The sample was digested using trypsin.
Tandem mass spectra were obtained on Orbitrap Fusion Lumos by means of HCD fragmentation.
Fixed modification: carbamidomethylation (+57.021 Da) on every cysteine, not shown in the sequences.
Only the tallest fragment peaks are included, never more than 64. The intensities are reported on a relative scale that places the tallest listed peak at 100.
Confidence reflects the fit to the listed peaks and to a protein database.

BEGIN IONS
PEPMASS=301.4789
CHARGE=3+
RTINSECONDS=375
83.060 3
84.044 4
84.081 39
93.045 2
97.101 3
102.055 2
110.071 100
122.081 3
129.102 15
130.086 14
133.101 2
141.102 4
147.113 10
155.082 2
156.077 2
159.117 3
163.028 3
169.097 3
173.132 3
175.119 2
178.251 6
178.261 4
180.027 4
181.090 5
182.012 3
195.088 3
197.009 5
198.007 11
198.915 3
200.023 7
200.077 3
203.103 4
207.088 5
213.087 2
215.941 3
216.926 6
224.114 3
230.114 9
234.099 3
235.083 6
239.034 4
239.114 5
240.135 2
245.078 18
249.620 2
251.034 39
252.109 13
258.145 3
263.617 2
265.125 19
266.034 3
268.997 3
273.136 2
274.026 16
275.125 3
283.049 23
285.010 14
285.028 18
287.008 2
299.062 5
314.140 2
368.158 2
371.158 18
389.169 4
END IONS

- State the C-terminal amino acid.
  Lysine, written K.

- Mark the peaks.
  147.113 -> y1 +K, 252.109 -> b2 +HN, 389.169 -> b3 +H, 195.088 -> b3^2, 263.617 -> b4^2 +H, 314.140 -> b5^2 +T, 129.102 -> y1-H2O, 130.086 -> y1-NH3, 258.145 -> y2-H2O, 234.099 -> b2-H2O, 235.083 -> b2-NH3, 371.158 -> b3-H2O, 224.114 -> a2, 368.158 -> int. HTE, 84.044 -> Imm-E-H2O, 84.081 -> Imm-K-NH3, 102.055 -> Imm-E, 110.071 -> Imm-H

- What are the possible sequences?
  HNHHTEK
P(correct): 90%

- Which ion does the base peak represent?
  m/z 110.071 is Imm-H: the immonium ion of histidine.

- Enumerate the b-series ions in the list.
  b2, b3, b4 and b5.

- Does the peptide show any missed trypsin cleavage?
  Missed sites: 0.